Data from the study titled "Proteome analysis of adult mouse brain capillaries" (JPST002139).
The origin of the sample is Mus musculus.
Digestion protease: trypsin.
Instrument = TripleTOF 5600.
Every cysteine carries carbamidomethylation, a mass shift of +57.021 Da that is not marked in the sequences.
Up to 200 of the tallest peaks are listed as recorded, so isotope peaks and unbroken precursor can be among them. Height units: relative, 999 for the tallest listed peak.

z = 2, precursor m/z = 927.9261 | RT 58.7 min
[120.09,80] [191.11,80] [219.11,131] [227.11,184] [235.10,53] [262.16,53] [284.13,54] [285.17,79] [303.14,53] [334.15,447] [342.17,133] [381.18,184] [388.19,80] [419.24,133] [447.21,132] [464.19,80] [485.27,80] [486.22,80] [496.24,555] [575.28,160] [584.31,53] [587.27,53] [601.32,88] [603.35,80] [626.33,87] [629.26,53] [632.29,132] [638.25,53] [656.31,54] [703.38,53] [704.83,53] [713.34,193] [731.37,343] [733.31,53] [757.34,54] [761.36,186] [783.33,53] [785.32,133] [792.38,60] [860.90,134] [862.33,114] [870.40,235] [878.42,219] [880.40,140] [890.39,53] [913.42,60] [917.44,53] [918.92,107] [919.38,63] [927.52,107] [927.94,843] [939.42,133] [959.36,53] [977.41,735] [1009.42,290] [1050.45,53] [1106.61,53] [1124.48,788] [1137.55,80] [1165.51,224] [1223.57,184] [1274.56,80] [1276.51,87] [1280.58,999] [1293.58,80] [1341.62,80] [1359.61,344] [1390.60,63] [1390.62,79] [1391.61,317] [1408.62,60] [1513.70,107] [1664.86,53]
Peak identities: 342.17 = y3 +PEP | 496.24 = y5 +PG | 977.41 = y9 | 1124.48 = y10 +F | 1223.57 = y11 +V | 1280.58 = y12 +G | 1408.62 = y13 +Q | 704.83 = y13(2+) | 761.36 = y14(2+) +L | 219.11 = b2 +AF | 575.28 = b5 +DLQ | 632.29 = b6 +G | 731.37 = b7 +V | 878.42 = b8 +F | 1359.61 = b12 | 1513.70 = b14 +PG | 757.34 = b14(2+) | 870.40 = b16(2+) +PE | 227.11 = y2-H2O | 381.18 = y4-H2O | 862.33 = y8-H2O | 1390.62 = y13-H2O | 1391.61 = y13-NH3 | 1341.62 = b12-H2O | 191.11 = a2 | 918.92 = precursor-H2O(2+) | 284.13 = GPE internal
Match: AFDLQGVFPHSCPGPEP
Confidence: high
PTMs: only the fixed ones | Chemical formula: C84H119N21O25S | Monoisotopic mass: 1853.8407 Da | Precursor error: -1.6 ppm | Share of listed intensity explained: 56% | Cleavages seen: 10 of 16 | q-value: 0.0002 | Organism: Mus musculus | Order taken from the database: A1-F2, P9-C12, P13-G14, P15-E16